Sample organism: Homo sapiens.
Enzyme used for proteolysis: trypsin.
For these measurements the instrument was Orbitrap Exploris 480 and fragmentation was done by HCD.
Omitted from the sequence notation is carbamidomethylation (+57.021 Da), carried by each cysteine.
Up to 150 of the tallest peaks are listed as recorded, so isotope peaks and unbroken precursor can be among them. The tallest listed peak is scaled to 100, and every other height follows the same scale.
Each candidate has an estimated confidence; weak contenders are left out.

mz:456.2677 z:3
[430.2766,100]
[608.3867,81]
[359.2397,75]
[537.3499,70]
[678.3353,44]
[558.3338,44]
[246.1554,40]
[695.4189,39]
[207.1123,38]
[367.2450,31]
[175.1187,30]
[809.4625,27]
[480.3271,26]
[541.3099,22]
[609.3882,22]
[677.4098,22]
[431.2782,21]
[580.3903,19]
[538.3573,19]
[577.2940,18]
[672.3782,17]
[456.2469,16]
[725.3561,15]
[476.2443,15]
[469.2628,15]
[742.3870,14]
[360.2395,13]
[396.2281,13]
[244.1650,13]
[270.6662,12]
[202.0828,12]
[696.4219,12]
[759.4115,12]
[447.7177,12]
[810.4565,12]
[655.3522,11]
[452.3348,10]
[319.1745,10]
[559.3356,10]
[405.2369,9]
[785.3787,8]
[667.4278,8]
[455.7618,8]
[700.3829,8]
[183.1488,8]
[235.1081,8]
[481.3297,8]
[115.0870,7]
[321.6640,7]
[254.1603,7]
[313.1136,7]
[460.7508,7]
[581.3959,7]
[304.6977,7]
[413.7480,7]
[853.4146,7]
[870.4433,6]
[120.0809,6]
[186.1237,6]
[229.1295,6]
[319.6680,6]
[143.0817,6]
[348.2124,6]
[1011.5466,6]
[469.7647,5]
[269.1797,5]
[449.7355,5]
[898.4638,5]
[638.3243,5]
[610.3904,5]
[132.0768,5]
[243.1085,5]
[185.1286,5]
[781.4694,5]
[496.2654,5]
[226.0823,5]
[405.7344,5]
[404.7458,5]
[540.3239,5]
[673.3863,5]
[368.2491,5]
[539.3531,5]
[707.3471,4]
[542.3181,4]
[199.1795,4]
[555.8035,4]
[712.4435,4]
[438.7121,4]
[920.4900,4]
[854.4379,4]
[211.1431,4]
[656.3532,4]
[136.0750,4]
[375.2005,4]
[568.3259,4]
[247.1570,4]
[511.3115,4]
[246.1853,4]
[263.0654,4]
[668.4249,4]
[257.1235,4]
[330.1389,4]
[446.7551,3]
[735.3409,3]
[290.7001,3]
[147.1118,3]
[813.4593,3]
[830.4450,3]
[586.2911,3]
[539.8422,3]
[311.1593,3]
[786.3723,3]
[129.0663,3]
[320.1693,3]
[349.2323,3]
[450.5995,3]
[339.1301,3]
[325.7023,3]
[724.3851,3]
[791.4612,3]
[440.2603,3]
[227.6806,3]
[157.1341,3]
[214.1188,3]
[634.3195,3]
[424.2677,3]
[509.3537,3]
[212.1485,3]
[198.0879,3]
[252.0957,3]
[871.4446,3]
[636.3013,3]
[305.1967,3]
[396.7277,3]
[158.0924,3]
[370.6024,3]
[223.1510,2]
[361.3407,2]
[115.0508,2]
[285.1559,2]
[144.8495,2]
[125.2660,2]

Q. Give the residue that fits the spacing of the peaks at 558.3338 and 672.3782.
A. A difference of 114.0444 is observed; it matches asparagine (N), residue mass 114.0429.

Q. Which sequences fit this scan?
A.
1. RPLLGASNQALAR (confidence 0.99)

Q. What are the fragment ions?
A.
- int GA, 129.0663
- int AL-28, 157.1341
- y1-17, 158.0924
- y1, 175.1187
- int PL-28, 183.1488
- int AL, 185.1286
- int SN, 202.0828
- int PL, 211.1431
- y2-17, 229.1295
- int NQ, 243.1085
- y2, 246.1554
- y2 13C, 247.1570
- b2, 254.1603
- b5^2, 269.1797
- b6^2, 304.6977
- b6^2 13C, 305.1967
- int SNQ, 330.1389
- b7^2, 348.2124
- b3-18, 349.2323
- y3, 359.2397
- y3 13C, 360.2395
- b3, 367.2450
- b3 13C, 368.2491
- b8-18^2, 396.2281
- b8-18^2 13C, 396.7277
- b8^2, 405.2369
- b8^2 13C, 405.7344
- y4, 430.2766
- y4 13C, 431.2782
- a4, 452.3348
- b9-17^2, 460.7508
- b9^2, 469.2628
- b9^2 13C, 469.7647
- b4, 480.3271
- b4 13C, 481.3297
- b10-17^2, 496.2654
- a5, 509.3537
- b5, 537.3499
- b5 13C, 538.3573
- y5-17, 541.3099
- y5-17 13C, 542.3181
- y5, 558.3338
- y5 13C, 559.3356
- a6, 580.3903
- a6 13C, 581.3959
- b6, 608.3867
- b6 13C, 609.3882
- b6 13C2, 610.3904
- y6-17, 655.3522
- y6-17 13C, 656.3532
- a7, 667.4278
- a7 13C, 668.4249
- y6, 672.3782
- y6 13C, 673.3863
- b7-18, 677.4098
- b7, 695.4189
- b7 13C, 696.4219
- y7-17, 742.3870
- y7, 759.4115
- a8, 781.4694
- b8, 809.4625
- y8, 830.4450
- y9-17, 870.4433
- y9-17 13C, 871.4446
- b9-17, 920.4900

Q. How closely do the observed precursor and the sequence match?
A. A theoretical m/z of 456.2686 puts the error at -2.1 ppm.

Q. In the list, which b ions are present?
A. b2, b3, b4, b5, b6, b7, b8 and b9.

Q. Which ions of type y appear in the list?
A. y1, y2, y3, y4, y5, y6, y7 and y8.